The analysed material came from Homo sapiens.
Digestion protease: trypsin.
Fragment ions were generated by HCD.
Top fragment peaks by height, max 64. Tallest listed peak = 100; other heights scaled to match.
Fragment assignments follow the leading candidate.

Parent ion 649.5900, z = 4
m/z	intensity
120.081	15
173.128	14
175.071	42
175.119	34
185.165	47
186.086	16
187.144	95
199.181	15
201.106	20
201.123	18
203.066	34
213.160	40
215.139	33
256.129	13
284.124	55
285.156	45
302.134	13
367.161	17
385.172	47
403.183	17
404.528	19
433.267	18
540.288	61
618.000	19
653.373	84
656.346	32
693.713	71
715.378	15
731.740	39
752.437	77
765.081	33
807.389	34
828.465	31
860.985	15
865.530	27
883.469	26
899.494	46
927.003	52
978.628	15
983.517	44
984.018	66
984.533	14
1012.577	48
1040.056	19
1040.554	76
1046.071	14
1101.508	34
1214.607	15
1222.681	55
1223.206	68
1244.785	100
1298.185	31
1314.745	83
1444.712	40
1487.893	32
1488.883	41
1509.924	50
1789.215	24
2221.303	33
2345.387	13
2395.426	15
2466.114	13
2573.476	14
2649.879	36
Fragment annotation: [(653.37, "y5"), (752.44, "y6"), (1040.55, "y18++"), (984.02, "y17++"), (540.29, "y4"), (1222.68, "y10"), (284.12, "b3-H2O"), (385.17, "b4-H2O"), (175.07, "a2"), (731.74, "y19+++"), (175.12, "y1"), (203.07, "b2"), (656.35, "y17+++"), (1298.19, "precursor++"), (865.53, "y7"), (618.00, "y16+++"), (433.27, "y7++"), (403.18, "b4"), (978.63, "y8"), (302.13, "b3")]
Proposed peptides: {"DSVTILN[Deamidated]SGEDKIEDILVLHLDR": "high, 90%", "DSVTILNSGEDKIEDILVLHLDR via the M+1 peak": "very low, 10%"}
The 1 Da shift has two readings: isotope or deamidation.
Modifications: deamidation on N7 | Molecular formula: C112H187N29O41 | Share of listed intensity explained: 36% | Observed mass: 2594.331 Da | Residues whose order the peaks leave open: D1-S2, S8-I13, E14-D15, H20-D22